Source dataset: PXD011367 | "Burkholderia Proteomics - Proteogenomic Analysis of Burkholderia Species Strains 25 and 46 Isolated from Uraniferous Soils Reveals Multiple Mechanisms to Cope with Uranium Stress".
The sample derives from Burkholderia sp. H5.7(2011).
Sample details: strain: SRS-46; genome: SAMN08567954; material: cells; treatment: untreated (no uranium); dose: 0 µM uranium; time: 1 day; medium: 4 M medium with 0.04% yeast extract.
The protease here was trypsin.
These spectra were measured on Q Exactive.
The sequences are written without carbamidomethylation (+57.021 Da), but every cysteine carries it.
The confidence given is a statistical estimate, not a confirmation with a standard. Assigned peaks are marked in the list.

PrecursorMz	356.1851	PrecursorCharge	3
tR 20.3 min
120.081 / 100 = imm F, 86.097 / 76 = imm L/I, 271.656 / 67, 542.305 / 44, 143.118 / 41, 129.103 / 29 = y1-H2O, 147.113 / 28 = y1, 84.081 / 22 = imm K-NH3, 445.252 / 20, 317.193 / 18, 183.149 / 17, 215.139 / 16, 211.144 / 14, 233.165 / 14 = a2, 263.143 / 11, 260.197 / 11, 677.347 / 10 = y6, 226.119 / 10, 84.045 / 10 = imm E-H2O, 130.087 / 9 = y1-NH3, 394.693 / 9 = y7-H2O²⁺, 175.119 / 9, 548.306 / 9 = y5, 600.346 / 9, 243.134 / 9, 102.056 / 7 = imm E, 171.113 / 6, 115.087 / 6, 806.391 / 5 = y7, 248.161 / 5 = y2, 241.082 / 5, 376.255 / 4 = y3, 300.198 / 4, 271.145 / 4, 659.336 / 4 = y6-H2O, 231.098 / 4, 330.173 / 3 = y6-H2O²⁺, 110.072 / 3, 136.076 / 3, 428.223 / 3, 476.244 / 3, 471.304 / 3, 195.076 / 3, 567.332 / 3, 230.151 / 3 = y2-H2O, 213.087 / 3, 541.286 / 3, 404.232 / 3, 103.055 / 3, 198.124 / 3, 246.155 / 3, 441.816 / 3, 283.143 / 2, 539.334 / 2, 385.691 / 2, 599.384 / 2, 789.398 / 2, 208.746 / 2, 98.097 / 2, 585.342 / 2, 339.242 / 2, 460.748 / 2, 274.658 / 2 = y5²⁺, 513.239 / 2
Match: FLEEGDKTK
Match confidence: high, 99%
PTMs: none
Elemental formula: C47H75N11O17
Intensity explained: 47%